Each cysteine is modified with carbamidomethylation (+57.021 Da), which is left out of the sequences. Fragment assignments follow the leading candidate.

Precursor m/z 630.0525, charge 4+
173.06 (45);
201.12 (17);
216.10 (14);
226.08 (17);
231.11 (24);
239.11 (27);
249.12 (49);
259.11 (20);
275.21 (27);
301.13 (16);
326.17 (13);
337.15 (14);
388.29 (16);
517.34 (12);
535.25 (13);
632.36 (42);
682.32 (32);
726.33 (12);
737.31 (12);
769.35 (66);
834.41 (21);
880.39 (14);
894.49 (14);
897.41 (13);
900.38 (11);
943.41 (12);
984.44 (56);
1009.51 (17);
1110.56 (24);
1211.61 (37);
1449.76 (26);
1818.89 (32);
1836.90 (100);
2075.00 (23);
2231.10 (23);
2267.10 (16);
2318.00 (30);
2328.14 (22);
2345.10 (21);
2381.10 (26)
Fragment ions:
- y2, 275.21
- y3, 388.29
- y4, 517.34
- y5, 632.36
- y7, 894.49
- y8, 1009.51
- y9, 1110.56
- y10, 1211.61
- y15, 1836.90
- y17, 2075.00
- y19, 2231.10
- b1, 173.06
- b16^2, 943.41
- y15-H2O, 1818.89
- y20-NH3, 2328.14
- a2, 259.11
- int(VT), 201.12
- int(TH), 239.11
- int(YH), 301.13
- int(PID), 326.17
First choice: [+43.0058]-ENGVTHPIDYHTTDYVDEIKK
Est. probability: 50%
Other candidates: anything else - 50%
Neutral mass: 2516.181 Da

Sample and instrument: The sample was sourced from Rattus norvegicus. The digesting enzyme was trypsin. Run on Q Exactive.